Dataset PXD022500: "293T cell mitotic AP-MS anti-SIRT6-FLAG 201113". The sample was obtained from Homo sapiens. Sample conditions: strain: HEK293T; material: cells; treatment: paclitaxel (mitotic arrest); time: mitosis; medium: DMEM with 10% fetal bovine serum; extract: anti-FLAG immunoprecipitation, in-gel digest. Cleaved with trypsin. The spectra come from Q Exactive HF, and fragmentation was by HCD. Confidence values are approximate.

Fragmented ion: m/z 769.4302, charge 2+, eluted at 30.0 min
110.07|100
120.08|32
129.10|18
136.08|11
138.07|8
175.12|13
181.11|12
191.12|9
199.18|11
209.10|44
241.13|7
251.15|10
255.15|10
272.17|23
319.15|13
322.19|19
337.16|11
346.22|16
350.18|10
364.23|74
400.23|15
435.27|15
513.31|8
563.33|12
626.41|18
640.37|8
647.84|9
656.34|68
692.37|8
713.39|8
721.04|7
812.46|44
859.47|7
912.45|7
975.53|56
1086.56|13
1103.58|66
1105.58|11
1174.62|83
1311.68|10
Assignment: LLHAQYGELIQPR
Certainty: almost certain
Calculated mass: 1536.8413 Da; Mass error: +3.0 ppm; Matched intensity: 82%; Bond coverage: 10 of 12; Residues whose order the peaks leave open: G7-E8
Assigned peaks:
175.12,y1
272.17,y2
400.23,y3
513.31,y4
812.46,y7
975.53,y8
1103.58,y9
1174.62,y10
1311.68,y11
656.34,y11^2
364.23,b3
435.27,b4
563.33,b5
912.45,b8
255.15,y2-NH3
1086.56,y9-NH3
647.84,y11-NH3^2
346.22,b3-H2O
199.18,a2
181.11,int(HA-CO)
209.10,int(HA)
251.15,int(LH)
322.19,int(LHA)
337.16,int(HAQ)
110.07,immonium H
136.08,immonium Y